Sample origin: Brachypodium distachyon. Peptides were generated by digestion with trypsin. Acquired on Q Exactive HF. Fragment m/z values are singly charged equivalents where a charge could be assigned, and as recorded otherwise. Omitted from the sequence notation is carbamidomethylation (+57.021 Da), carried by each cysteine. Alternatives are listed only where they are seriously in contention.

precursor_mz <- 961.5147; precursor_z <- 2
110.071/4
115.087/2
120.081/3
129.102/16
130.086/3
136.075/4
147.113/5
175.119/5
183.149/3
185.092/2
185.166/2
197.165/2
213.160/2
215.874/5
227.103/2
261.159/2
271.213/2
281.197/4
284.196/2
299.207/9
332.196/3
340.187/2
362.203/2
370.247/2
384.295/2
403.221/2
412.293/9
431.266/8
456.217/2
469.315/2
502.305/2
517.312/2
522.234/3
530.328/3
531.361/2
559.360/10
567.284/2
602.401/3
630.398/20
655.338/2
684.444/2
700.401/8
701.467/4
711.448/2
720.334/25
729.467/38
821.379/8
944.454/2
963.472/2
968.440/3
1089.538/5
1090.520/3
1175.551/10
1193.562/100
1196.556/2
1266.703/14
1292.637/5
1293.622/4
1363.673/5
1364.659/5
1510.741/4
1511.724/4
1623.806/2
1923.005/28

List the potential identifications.
KAVLFAVPGAFTPTCSQK (prob. 0.99)

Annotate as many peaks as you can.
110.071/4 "unassigned"
115.087/2 "unassigned"
120.081/3 "Imm-F"
129.102/16 "y1-H2O"
130.086/3 "y1-NH3"
136.075/4 "unassigned"
147.113/5 "y1"
175.119/5 "unassigned"
183.149/3 "unassigned"
185.092/2 "unassigned"
185.166/2 "internal-VL-CO"
197.165/2 "unassigned"
213.160/2 "internal-VL"
215.874/5 "unassigned"
227.103/2 "unassigned"
261.159/2 "internal-LF"
271.213/2 "a3"
281.197/4 "b3-H2O"
284.196/2 "internal-AVL"
299.207/9 "b3"
332.196/3 "internal-LFA"
340.187/2 "unassigned"
362.203/2 "y3"
370.247/2 "unassigned"
384.295/2 "a4"
403.221/2 "unassigned"
412.293/9 "b4"
431.266/8 "internal-AVLF"
456.217/2 "unassigned"
469.315/2 "unassigned"
502.305/2 "unassigned"
517.312/2 "unassigned"
522.234/3 "y4"
530.328/3 "unassigned"
531.361/2 "unassigned"
559.360/10 "b5"
567.284/2 "unassigned"
602.401/3 "a6"
630.398/20 "b6"
655.338/2 "unassigned"
684.444/2 "unassigned"
700.401/8 "unassigned"
701.467/4 "a7"
711.448/2 "unassigned"
720.334/25 "y6"
729.467/38 "b7"
821.379/8 "y7"
944.454/2 "unassigned"
963.472/2 "unassigned"
968.440/3 "unassigned"
1089.538/5 "unassigned"
1090.520/3 "unassigned"
1175.551/10 "y11-H2O"
1193.562/100 "y11"
1196.556/2 "unassigned"
1266.703/14 "unassigned"
1292.637/5 "y12"
1293.622/4 "unassigned"
1363.673/5 "y13"
1364.659/5 "unassigned"
1510.741/4 "y14"
1511.724/4 "unassigned"
1623.806/2 "y15"
1923.005/28 "unassigned"

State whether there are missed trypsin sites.
1, on the C-terminal side of K1.

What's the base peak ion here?
The signal at m/z 1193.562 corresponds to y11, namely the last 11 residues (PGAFTPTCSQK), charge 1+.

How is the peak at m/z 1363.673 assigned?
Ion y13 is the peak at m/z 1363.673: the last 13 residues (AVPGAFTPTCSQK), charge 1+.